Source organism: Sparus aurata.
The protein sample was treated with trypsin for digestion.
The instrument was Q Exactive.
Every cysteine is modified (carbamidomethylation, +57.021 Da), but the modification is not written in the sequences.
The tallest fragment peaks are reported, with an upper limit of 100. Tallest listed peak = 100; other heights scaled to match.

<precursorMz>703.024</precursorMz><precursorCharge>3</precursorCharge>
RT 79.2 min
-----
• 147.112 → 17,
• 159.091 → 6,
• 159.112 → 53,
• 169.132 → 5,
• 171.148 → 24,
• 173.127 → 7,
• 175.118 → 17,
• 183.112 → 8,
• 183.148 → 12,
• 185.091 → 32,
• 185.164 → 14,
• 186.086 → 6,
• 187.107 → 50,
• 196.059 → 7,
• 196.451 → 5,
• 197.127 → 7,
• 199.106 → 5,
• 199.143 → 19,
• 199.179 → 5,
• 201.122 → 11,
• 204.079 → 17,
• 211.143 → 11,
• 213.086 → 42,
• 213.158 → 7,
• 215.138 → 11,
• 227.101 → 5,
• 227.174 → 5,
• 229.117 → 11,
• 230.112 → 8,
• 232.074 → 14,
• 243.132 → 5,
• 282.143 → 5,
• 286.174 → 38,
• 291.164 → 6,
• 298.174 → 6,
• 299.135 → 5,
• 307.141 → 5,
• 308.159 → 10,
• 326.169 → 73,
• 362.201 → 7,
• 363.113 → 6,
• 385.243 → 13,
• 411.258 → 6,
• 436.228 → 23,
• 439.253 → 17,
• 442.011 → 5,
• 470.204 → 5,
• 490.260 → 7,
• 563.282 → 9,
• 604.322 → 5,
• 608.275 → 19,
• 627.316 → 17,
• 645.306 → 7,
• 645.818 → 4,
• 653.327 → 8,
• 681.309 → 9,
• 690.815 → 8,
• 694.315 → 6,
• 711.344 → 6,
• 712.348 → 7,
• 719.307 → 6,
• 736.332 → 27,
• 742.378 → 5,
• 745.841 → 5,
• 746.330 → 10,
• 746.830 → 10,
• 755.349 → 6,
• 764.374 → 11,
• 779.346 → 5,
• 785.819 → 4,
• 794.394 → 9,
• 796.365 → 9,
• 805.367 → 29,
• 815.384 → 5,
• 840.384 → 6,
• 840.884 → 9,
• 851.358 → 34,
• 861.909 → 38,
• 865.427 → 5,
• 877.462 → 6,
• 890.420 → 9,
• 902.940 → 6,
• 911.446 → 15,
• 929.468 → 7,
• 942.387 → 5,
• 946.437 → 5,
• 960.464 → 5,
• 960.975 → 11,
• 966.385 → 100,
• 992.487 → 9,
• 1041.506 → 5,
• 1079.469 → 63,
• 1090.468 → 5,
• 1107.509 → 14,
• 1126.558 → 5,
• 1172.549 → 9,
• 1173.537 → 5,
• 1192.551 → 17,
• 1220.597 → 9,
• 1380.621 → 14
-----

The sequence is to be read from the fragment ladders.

For precursor m/z 703.024 and charge 3+: neutral mass 2106.050 Da.

y ladder, starting at 19.018 for water plus a proton, read from the C-terminus:
y1 147.112: +128.094 = K
y3 291.164: +144.052 = a gap, perhaps G + S
y4 362.201: +71.037 = A
y5 490.260: +128.059 = Q
y6 627.316: +137.056 = H
y7 764.374: +137.058 = H
y8 877.462: +113.088 = L/I
y9 992.487: +115.025 = D
y10 1107.509: +115.022 = D
y11 1220.597: +113.088 = L/I
y12 1380.621: +160.024 = C(+57.02)
The gap from the last y ion to the whole peptide (MH+) is 726.44, which corresponds to an open gap

From a start of one proton (1.007), the b ions read from the N-terminal end:
b2 187.107: +186.100 = a gap, perhaps S + V
b3 286.174: +99.067 = V
b4 385.243: +99.069 = V

Between the cleavages of b 385.243 and y 1380.621, by the precursor mass: 342.20 = an open gap

From these steps alone: {186.100}VV{342.20}CLDDLHHQA{144.052}K. Any L could be I.

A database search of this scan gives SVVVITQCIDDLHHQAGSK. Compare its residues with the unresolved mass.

SV weighs 186.100, for the gap of 186.100.
ITQ weighs 342.190, for the gap of 342.20.
GS weighs 144.053, for the gap of 144.052.
The whole peptide comes to 2106.053 Da, against 2106.050 measured.

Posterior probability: 0.99
Explained peaks:
  147.11 y1
  159.11 a2
  187.11 b2
  286.17 b3
  291.16 y3
  362.20 y4
  385.24 b4
  490.26 y5
  627.32 y6
  690.82 y12²⁺
  745.84 y13-H2O²⁺
  746.33 y13-NH3²⁺
  746.83 y13-NH3²⁺ 13C
  764.37 y7
  796.37 y14-H2O²⁺
  805.37 y14²⁺
  861.91 y15²⁺
  877.46 y8
  911.45 y16²⁺
  960.98 y17²⁺
  992.49 y9
  1107.51 y10
  1220.60 y11
  1380.62 y12
Looks chimeric with: DPLLDDQGDFNR, charge 2, m/z 702.82; its peaks: y1 175.12, b2 213.09, b3 326.17, y3 436.23, b4 439.25, y5 608.28, y6 736.33, y7 851.36, y8 966.39, y9 1079.47, y10 1192.55